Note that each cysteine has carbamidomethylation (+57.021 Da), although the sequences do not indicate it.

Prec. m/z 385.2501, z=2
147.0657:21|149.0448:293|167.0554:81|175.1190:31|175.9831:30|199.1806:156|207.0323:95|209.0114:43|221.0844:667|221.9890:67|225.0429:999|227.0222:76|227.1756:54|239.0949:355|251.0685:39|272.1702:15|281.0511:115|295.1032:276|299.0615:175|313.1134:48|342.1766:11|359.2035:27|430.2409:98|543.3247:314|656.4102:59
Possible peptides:
1. LLLASPR (confidence 0.99)
Modifications: none; Mass error: -0.2 ppm; Backbone bonds with an ion: 6 of 6; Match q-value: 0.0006; Observed mass: 768.486 Da; Stretches of unproven order: none
What each peak is: 175.12 = y1; 272.17 = y2; 359.20 = y3; 430.24 = y4; 543.32 = y5; 656.41 = y6; 227.18 = b2; 342.18 = y3-NH3; 199.18 = a2

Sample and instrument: Species of origin: Homo sapiens. Sample details: material: laser-microdissected glomeruli (FFPE kidney biopsy); clinical group: C3 glomerulonephritis. Protease for the digest: trypsin.